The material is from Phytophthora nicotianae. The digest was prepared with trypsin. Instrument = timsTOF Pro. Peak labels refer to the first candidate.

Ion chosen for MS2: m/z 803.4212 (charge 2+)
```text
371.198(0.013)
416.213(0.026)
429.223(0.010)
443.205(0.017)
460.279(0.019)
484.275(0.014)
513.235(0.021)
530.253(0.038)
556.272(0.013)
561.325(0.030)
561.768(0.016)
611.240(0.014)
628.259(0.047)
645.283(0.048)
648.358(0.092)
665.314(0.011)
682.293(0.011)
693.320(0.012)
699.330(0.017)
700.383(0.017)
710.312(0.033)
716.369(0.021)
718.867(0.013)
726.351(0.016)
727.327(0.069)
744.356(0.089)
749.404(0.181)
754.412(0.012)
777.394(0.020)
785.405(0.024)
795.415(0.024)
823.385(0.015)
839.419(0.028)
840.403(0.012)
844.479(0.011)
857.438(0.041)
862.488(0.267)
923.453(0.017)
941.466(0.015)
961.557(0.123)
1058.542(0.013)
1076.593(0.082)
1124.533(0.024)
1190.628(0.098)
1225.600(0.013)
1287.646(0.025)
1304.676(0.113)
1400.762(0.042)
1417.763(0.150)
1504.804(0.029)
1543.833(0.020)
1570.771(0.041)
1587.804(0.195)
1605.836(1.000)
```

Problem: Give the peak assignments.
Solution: y4+ (460.279); y5+ (561.325); y6+ (648.358); y7+ (749.404); y8+ (862.488); y9+ (961.557); y10+ (1076.593); y11+ (1190.628); y12+ (1304.676); y13+ (1417.763); y14+ (1504.804); b4+ (416.213); b5+ (530.253); b6+ (645.283); b7+ (744.356); b8+ (857.438); y8-H2O+ (844.479); y12-NH3+ (1287.646); y13-H2O++ (700.383); b5-NH3+ (513.235); b6-NH3+ (628.259); b7-H2O+ (726.351); b7-NH3+ (727.327); b8-H2O+ (839.419); b8-NH3+ (840.403); b9-NH3+ (941.466); parent+ (1605.836)

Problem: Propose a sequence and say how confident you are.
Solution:
* TSLNNDVLTSTEAIK | 99%

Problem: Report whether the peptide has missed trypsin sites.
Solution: Zero missed sites.

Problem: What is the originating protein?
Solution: Uncharacterized protein (L917_07008, W2LCP9), residues 1461 to 1475; it is shared, with other genes numbering 4.

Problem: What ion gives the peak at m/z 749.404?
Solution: At m/z 749.404 the ion is y7+, which denotes the last 7 residues (TSTEAIK), charge 1+.

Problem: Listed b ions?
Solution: b4, b5, b6, b7 and b8.